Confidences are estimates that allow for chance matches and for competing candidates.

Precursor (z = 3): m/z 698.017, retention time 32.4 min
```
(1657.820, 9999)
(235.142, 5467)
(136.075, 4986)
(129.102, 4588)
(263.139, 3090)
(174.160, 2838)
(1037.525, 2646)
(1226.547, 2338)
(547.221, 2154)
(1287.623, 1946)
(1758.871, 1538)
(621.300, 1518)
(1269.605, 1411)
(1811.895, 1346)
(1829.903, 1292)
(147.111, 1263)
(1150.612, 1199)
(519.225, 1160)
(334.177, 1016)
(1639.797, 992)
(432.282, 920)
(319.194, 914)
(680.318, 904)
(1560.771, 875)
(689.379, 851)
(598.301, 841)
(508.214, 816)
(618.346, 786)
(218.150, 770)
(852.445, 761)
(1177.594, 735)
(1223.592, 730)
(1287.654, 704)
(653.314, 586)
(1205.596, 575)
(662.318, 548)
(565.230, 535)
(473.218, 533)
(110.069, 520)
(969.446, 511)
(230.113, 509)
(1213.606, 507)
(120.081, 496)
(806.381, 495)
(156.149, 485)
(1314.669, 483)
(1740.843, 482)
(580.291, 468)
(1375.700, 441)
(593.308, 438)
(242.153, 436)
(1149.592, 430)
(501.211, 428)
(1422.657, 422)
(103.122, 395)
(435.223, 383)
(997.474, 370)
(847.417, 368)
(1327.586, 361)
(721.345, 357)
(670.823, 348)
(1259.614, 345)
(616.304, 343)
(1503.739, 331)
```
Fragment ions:
immonium H	110.07
y1-H2O	129.10
immonium Y	136.08
y1	147.11
y2	218.15
a2	235.14
b2	263.14
y3	319.19
b3	334.18
y4	432.28
b4	435.22
PGSEH internal	508.21
y6	618.35
PGSEHL internal	621.30
y7	689.38
y8	852.45
y10	1037.53
y11	1150.61
y14	1503.74
y15	1560.77
y16-H2O	1639.80
y16	1657.82
y17-H2O	1740.84
y17	1758.87
y18-H2O	1811.90
y18	1829.90
Peptide call: VYATPGSEHLGQYAADLTAK
Certainty: confident, 99%
Not ruled out: none
Formula: C93H142N24O31; Bonds covered: 14 of 19; Stretches of unproven order: V1-Y2, S7-H9, G11-Q12, A15-D16

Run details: Proteins were subjected to digestion with trypsin.